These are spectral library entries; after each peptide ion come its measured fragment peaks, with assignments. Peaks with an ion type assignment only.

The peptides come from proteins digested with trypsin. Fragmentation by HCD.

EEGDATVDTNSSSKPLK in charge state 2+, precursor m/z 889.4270
129.102 13 y1-18
130.086 10 y1-17
147.113 23 y1
231.098 13 a2
241.081 22 b2-18
259.091 18 b2
298.105 9 b3-18
345.139 12 internal GDAT
357.248 51 y3
413.123 36 b4-18
431.139 10 b4
484.163 12 b5-18
485.340 13 y4
585.212 23 b6-18
603.218 13 b6
638.841 13 y12^2
659.408 10 y6
684.283 17 b7-18
746.434 9 y7
751.384 10 y15-18^2
760.381 9 y15^2
760.876 11 y15^2 isotope
880.911 48 p-17^2
961.525 30 y9
1076.557 100 y10
1175.628 65 y11
1276.658 37 y12
1347.700 11 y13
1421.617 17 b14
ID confidence: firm

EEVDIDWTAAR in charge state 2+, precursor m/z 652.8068
102.055 35 a1
158.092 11 y1-17
159.091 20 immonium W
175.120 38 y1
231.097 45 a2
241.080 34 b2-18
259.092 42 b2
340.148 16 b3-18
418.236 26 y4
455.173 33 b4-18
604.321 65 y5
719.345 100 y6
832.430 48 y7
947.460 77 y8
1046.534 56 y9
ID confidence: firm

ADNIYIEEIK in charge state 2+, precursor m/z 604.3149
102.055 5 immonium E
129.102 9 y1-18
130.087 5 y1-17
136.076 100 immonium Y
147.113 11 y1
159.076 4 a2
169.061 3 b2-18
187.071 11 b2
260.196 5 y2
301.113 12 b3
372.176 6 internal IEE
389.242 3 y3
518.282 4 y4
535.241 6 internal YIEE
631.369 8 y5
794.428 21 y6
907.505 3 y7
ID confidence: firm

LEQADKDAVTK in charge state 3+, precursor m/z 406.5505
101.071 15 immonium Q
102.055 21 immonium E
129.102 100 y1-18
130.086 49 y1-17
147.113 73 y1
215.139 79 a2
230.150 21 y2-18
243.134 25 b2
248.161 69 y2
258.144 6 y5-18^2
347.230 12 y3
388.709 11 y7^2
415.226 7 y8-18^2
418.264 27 y4
424.229 20 y8^2
479.254 41 y9-18^2
479.749 66 y9-17^2
488.261 7 y9^2
533.296 24 y5
543.774 58 y10-18^2
552.779 22 y10^2
661.387 16 y6
776.416 24 y7
847.452 35 y8
ID confidence: firm

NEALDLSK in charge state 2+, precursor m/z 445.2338
102.055 35 immonium E
129.102 100 y1-18
130.086 58 y1-17
147.113 91 y1
216.098 47 a2
216.134 16 y2-18
226.082 25 b2-18
234.144 53 y2
244.093 28 b2
347.228 33 y3
428.212 16 b4
436.225 37 p-18^2
462.254 39 y4
575.340 52 y5
646.378 78 y6
ID confidence: firm

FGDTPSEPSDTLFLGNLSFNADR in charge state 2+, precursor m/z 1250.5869
120.081 40 immonium F
175.120 21 y1
205.097 7 b2
320.125 23 b3
361.186 8 y3
403.165 10 b4-18
421.175 20 b4
475.230 12 y4
587.242 8 b6-18
613.251 8 internal PSEPSD
622.300 16 y5
709.323 32 y6
716.287 34 b7-18
734.297 26 b7
822.427 12 y7
883.936 9 y16^2
993.474 76 y9
1031.487 7 y19-18^2
1040.487 24 y19^2
1106.562 46 y10
1253.625 47 y11
1366.712 15 y12
1467.766 13 y13
1582.806 8 y14
1766.877 100 y16
2080.039 9 y19
ID confidence: firm